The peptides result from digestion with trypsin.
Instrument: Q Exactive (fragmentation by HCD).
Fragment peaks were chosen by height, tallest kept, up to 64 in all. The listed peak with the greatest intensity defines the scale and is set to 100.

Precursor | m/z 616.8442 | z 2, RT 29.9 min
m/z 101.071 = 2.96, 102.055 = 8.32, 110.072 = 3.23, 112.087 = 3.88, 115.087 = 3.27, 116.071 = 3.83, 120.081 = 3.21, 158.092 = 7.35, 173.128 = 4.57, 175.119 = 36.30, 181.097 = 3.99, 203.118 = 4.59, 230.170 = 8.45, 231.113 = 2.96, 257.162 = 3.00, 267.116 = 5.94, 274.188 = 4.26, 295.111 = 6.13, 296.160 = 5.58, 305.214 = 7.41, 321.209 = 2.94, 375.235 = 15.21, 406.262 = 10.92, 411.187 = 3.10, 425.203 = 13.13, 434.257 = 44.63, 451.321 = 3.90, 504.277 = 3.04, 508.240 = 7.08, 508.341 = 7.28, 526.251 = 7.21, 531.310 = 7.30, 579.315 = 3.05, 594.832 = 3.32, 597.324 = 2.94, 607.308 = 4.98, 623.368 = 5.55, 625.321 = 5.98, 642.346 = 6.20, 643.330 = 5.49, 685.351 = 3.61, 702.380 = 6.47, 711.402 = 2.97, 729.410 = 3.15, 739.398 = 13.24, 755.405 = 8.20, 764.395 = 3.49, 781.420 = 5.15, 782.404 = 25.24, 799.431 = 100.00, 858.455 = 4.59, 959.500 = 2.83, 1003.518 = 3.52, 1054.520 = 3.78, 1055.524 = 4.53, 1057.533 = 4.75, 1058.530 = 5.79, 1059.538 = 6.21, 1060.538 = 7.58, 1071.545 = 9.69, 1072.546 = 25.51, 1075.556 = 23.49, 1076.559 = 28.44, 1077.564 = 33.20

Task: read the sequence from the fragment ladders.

For precursor m/z 616.8442 and charge 2+: neutral mass 1231.674 Da.

The y-ion series, read from the C-terminus, with a start of 19.018 (water plus a proton):
y1 175.119: +156.101 = R
y2 274.188: +99.069 = V
y3 375.235: +101.047 = T
y4 504.277: +129.042 = E
y6 702.380: +198.103 = a gap that may be P + T (this step gives no order)
y7 799.431: +97.051 = P
Whole peptide (MH+) minus the last y ion: 433.25 = E with the terminal +304.21

Reading the b ions from the N-terminus, with a proton (1.007) as the start:
b1 434.257: +433.250 = E with the terminal +304.21
b2 531.310: +97.053 = P
b4 729.410: +198.100 = a gap that may be P + T (this step gives no order)
b5 858.455: +129.045 = E
b6 959.500: +101.045 = T
From the end of the b ladder to the whole peptide (MH+, less water): 255.17 = a gap that may be R + V (this step gives no order)

That gives (tmtpro)-EP[198.100]ETVR; these steps do not settle the rest.

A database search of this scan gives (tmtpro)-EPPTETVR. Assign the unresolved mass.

Gap 198.100 -> PT (198.100)
Its calculated mass is 1231.673 Da, and the precursor gives 1231.674.

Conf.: high, 99%
Peak assignments:
  175.119 y1 +R
  274.188 y2 +V
  375.235 y3 +T
  504.277 y4 +E
  702.380 y6 +PT
  799.431 y7 +P
  434.257 b1 +(tmtpro)-E
  531.310 b2 +P
  729.410 b4 +PT
  858.455 b5 +E
  959.500 b6 +T
  158.092 y1-NH3
  257.162 y2-NH3
  685.351 y6-NH3
  781.420 y7-H2O
  782.404 y7-NH3
  711.402 b4-H2O
  406.262 a1
  296.160 internal PPT
  425.203 internal PPTE
  526.251 internal PPTET
  625.321 internal PPTETV
  102.055 imm(E)
  112.087 imm(R-NH3)
  305.214 whole tag